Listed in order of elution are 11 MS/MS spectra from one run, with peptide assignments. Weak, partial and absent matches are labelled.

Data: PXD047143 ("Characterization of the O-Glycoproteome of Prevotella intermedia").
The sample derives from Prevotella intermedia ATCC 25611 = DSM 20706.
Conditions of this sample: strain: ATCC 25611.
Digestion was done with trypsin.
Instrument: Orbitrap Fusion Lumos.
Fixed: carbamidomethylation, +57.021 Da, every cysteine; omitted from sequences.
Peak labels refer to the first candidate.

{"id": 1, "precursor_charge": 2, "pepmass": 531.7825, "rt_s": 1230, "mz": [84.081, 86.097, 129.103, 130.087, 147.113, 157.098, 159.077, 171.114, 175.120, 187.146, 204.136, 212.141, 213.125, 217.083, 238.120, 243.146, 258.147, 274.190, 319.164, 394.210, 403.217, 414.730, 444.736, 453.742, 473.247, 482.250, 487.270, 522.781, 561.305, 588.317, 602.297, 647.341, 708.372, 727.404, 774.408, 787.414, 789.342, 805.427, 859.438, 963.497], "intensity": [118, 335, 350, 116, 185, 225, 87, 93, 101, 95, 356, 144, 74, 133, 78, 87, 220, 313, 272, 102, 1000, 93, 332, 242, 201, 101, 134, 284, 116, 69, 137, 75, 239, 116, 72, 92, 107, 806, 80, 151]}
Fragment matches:
- y7^2+, 403.22
- y7, 805.43
- y2, 204.14
- a2, 129.10
- y8-H2O^2+, 444.74
- precursor-H2O^2+, 522.78
- y3, 319.16
- y8^2+, 453.74
- y6, 708.37
- b2, 157.10
- b3, 258.15
- y9-H2O^2+, 473.25
- y1, 147.11
- y9, 963.50
- internal PFNKN(+0.98), 602.30
- internal PFNK, 487.27
- immonium K-NH3, 84.08
- y5, 561.31
- y1-NH3, 130.09
- y9^2+, 482.25
- internal NK, 243.15
- internal GT, 159.08
- b8, 859.44
Best hit: VGTPFNKN(+0.98)GK (99%)
PTMs: deamidation on N8
Elemental formula: C47H75N13O15
Measured neutral mass: 1061.550 Da

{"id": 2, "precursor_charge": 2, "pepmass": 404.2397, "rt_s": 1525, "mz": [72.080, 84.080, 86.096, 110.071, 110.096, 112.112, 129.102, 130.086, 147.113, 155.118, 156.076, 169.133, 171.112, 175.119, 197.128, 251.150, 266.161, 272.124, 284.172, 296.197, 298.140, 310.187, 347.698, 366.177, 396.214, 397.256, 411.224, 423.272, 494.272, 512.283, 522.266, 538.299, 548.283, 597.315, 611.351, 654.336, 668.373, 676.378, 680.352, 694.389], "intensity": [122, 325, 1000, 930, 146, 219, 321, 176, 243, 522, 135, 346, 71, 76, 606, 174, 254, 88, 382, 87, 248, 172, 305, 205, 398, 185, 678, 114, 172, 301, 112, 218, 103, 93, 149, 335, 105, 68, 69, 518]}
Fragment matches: nothing assigned
Best hit: unidentified
Measured neutral mass: 806.465 Da

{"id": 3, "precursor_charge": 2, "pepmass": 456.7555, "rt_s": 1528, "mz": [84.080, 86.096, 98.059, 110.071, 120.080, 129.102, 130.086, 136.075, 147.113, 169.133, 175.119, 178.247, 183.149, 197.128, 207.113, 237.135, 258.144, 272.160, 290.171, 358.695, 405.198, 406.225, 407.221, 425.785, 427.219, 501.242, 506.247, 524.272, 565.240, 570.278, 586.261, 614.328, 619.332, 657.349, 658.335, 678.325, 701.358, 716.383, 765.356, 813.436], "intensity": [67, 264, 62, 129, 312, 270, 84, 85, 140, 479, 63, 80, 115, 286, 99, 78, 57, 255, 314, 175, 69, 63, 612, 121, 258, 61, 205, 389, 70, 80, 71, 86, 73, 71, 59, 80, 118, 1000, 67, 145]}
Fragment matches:
- y6, 716.38
- y7^2+, 407.22
- a2, 169.13
- internal PPITD, 524.27
- y2, 290.17
- b2, 197.13
- y1-H2O, 129.10
- immonium L/I, 86.10
- internal PITD, 427.22
- y2-H2O, 272.16
- y4, 506.25
- y6^2+, 358.70
- y7, 813.44
- y1, 147.11
- y1-NH3, 130.09
- internal PITDE(+14.02), 570.28
- y5, 619.33
- y3, 405.20
- immonium K-NH3, 84.08
Best hit: VPPITDE(+14.02)K (90%)
PTMs: methylation on E7
Elemental formula: C41H69N9O14
Measured neutral mass: 911.496 Da

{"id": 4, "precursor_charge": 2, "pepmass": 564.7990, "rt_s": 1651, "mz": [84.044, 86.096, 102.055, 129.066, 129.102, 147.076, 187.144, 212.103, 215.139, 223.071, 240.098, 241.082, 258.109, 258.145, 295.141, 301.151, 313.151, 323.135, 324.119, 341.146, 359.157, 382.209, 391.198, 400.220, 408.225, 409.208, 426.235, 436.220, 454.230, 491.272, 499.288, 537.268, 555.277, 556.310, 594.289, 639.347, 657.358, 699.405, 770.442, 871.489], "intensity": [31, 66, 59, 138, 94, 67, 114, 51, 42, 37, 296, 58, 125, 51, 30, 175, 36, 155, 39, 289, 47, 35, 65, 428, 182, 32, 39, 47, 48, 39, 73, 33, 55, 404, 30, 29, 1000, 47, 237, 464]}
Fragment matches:
- y7, 657.36
- y9, 871.49
- y4, 400.22
- y6, 556.31
- b2-H2O, 240.10
- b3-H2O, 341.15
- y8, 770.44
- y3, 301.15
- b2, 258.11
- internal TI-CO, 187.14
- y1-H2O, 129.10
- y5, 499.29
- immonium L/I, 86.10
- a1, 102.06
- b2-NH3, 241.08
- b5-H2O, 555.28
- internal TGV, 258.15
- b4-H2O, 454.23
- b3, 359.16
- internal TI, 215.14
- y10-H2O^2+, 491.27
- y4-H2O, 382.21
- immonium E-H2O, 84.04
- y7-H2O, 639.35
Best hit: EQTITGVVN(-17.03)GK (75%)
Measured neutral mass: 1127.583 Da

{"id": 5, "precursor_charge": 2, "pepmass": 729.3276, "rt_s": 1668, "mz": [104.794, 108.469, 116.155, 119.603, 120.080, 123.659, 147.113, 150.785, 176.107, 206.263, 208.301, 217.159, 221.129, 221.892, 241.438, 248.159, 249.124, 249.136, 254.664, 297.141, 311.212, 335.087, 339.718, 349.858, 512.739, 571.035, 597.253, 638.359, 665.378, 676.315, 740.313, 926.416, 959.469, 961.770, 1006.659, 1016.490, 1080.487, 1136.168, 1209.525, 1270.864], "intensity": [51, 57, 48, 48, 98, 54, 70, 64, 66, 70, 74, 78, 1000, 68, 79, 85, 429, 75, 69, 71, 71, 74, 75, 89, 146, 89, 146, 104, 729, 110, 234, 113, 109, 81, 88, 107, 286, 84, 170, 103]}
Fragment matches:
- a2, 221.13
- b2, 249.12
- y10, 1080.49
- y6, 740.31
- y11, 1209.53
- y5, 597.25
- y8, 926.42
- y6-CH4SO, 676.32
- y9-CH4SO, 959.47
- y10-CH4SO, 1016.49
- immonium F, 120.08
- y2, 248.16
- y1, 147.11
Best hit: TFEGPSVE(+14.02)M(+15.99)SDTK (90%)
PTMs: methylation on E8 and oxidation on M9
Elemental formula: C61H96N14O25S
Measured neutral mass: 1456.641 Da

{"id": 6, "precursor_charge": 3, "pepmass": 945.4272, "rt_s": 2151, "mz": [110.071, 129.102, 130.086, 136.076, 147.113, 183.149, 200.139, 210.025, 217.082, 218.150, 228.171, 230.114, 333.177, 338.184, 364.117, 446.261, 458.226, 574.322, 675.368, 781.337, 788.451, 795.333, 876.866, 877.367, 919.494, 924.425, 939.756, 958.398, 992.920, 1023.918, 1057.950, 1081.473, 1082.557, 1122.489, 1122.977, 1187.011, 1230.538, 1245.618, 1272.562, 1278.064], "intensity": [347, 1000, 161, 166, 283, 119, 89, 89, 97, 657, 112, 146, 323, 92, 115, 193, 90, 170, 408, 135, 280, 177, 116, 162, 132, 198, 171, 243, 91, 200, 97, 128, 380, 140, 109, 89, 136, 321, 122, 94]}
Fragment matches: nothing assigned
Best hit: none found
Measured neutral mass: 2833.260 Da

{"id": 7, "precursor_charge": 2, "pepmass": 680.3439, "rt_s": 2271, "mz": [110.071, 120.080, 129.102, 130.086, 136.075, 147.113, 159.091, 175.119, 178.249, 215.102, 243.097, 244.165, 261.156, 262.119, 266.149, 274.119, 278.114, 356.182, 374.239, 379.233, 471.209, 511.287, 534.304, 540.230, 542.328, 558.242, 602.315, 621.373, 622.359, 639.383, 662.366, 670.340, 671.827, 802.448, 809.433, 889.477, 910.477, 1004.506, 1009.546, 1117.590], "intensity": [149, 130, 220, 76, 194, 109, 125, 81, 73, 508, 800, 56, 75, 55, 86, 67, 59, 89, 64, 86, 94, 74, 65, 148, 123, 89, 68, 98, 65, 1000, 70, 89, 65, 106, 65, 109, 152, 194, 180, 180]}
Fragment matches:
- y6, 639.38
- b2, 243.10
- a2, 215.10
- y1-H2O, 129.10
- immonium Y, 136.08
- y9, 1004.51
- y10, 1117.59
- b5-H2O, 540.23
- y5, 542.33
- y1, 147.11
- y8, 889.48
- y7, 802.45
- b4, 471.21
- b3, 356.18
- b5, 558.24
- internal PPAL, 379.23
- internal PPA, 266.15
- y1-NH3, 130.09
- y2, 261.16
- y6-NH3, 622.36
- precursor-NH3^2+, 671.83
- y3, 374.24
Best hit: (+26.02)-SELDSYPPALNK (80%)
Measured neutral mass: 1358.673 Da

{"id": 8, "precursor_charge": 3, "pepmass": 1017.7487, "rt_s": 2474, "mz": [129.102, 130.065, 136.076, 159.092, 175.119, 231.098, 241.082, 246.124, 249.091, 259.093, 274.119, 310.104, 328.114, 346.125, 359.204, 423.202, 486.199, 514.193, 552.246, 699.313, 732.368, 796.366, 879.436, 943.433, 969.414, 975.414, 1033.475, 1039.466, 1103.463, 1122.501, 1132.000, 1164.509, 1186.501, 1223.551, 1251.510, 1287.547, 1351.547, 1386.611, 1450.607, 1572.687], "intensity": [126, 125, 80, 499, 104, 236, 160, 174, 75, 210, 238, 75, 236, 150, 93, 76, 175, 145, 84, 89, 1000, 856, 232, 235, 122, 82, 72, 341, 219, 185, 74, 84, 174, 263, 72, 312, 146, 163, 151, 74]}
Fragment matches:
- y6-CH4SO, 732.37
- y6, 796.37
- immonium W, 159.09
- y8-CH4SO, 1039.47
- internal SW, 274.12
- a2, 231.10
- b3-H2O, 328.11
- y7, 943.43
- y7-CH4SO, 879.44
- y8, 1103.46
- b2, 259.09
- internal SW-CO, 246.12
- b2-H2O, 241.08
- b3, 346.13
- b4-H2O, 514.19
- y1, 175.12
- y3-CH4SO, 359.20
- y5, 699.31
- y4, 552.25
- immonium Y, 136.08
- y3, 423.20
- internal M(+15.99)T, 249.09
- y19-H2O^2+, 1251.51
Best hit: EESWEDMKGDKWYTM(+31.99)CFPFEM(+15.99)TR (15%) / EESWEDM(+31.99)KGDKWYTMCFPFEM(+15.99)TR (10%) / EESWEDMKGDKW(+31.99)YTMCFPFEM(+15.99)TR (5%)
Same sequence; the site is what is uncertain.
Measured neutral mass: 3050.224 Da

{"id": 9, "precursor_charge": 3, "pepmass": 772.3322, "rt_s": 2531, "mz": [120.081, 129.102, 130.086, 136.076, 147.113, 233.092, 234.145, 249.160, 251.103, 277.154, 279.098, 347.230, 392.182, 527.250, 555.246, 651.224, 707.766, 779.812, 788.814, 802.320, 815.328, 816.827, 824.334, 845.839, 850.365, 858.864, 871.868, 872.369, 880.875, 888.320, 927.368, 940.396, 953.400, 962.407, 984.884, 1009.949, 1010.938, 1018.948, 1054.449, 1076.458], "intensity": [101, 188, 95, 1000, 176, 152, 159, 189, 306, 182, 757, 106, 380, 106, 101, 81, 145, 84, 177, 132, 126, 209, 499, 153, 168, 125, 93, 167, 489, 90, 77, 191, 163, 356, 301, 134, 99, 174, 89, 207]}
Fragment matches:
- immonium Y, 136.08
- b2, 279.10
- y15^2+, 824.33
- y16^2+, 880.88
- b3, 392.18
- y17^2+, 962.41
- a2, 251.10
- y19^2+, 1076.46
- internal LY-CO, 249.16
- y1-H2O, 129.10
- internal LY, 277.15
- y14^2+, 788.81
- y1, 147.11
- y18^2+, 1018.95
- y7, 850.37
- y16-NH3^2+, 872.37
- y17-H2O^2+, 953.40
- y2, 234.15
- y18-H2O^2+, 1009.95
- y15-H2O^2+, 815.33
- a4, 527.25
- y3, 347.23
- b4, 555.25
- y1-NH3, 130.09
- y16-H2O^2+, 871.87
- y14-H2O^2+, 779.81
Best hit: YDLYIAGTQVTSDNCNDLSK with a calcium ion in place of two protons (+37.947 Da); the site is not settled (90%)
Measured neutral mass: 2313.975 Da

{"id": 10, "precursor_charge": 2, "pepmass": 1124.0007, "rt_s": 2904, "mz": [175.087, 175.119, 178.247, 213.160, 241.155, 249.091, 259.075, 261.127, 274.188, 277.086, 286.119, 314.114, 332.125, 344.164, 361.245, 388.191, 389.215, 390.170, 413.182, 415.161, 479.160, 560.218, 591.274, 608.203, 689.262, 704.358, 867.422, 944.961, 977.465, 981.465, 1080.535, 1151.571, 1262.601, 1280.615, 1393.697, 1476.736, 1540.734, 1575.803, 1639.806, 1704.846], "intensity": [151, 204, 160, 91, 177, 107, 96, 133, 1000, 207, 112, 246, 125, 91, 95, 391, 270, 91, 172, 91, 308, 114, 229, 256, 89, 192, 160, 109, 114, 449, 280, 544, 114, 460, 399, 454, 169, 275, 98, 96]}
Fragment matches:
- y2, 274.19
- y10, 1151.57
- y11, 1280.62
- y13-CH4SO, 1476.74
- y8, 981.47
- y12, 1393.70
- b3, 479.16
- y9, 1080.54
- y14-CH4SO, 1575.80
- y3, 389.22
- b4, 608.20
- y5, 591.27
- y1, 175.12
- y6, 704.36
- y13, 1540.73
- y7, 867.42
- internal M(+15.99)L, 261.13
- y11-H2O, 1262.60
- y14, 1639.81
- y15-CH4SO, 1704.85
- internal M(+15.99)LE, 390.17
- b5-H2O, 689.26
Best hit: MEW(+31.99)EVM(+15.99)LEAVNYLSDDVR (70%) / M(+31.99)EWEVM(+15.99)LEAVNYLSDDVR (20%)
Same sequence; the site is what is uncertain.
Measured neutral mass: 2245.987 Da

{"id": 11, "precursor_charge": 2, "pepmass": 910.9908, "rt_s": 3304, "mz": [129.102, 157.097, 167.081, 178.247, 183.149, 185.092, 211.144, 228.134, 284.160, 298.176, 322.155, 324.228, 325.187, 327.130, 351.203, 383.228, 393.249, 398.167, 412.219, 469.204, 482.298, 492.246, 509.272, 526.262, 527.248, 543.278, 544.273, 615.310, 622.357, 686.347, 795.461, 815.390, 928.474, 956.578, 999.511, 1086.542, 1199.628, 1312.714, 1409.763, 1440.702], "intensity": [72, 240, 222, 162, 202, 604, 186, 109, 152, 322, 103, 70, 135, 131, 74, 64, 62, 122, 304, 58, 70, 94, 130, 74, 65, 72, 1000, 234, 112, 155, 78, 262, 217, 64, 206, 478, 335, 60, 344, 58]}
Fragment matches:
- y5, 544.27
- b2, 185.09
- y11, 1086.54
- y14, 1409.76
- y12, 1199.63
- b3, 298.18
- b4, 412.22
- y8, 815.39
- a2, 157.10
- y6, 615.31
- b2-H2O, 167.08
- y9, 928.47
- y10, 999.51
- internal PI-CO, 183.15
- internal PI, 211.14
- y7, 686.35
- internal LNP, 325.19
- internal PND, 327.13
- b5, 509.27
- internal APND, 398.17
- b6, 622.36
- internal LN, 228.13
- b5-NH3, 492.25
- y5-H2O, 526.26
- y1-H2O, 129.10
- internal PIISA, 482.30
- internal PII, 324.23
- y5-NH3, 527.25
- y13, 1312.71
Best hit: (+42.01)-AALNPIISAIEAAPNDAK (85%)
PTMs: acetylation on the N-terminus
Elemental formula: C80H133N21O27
Measured neutral mass: 1819.967 Da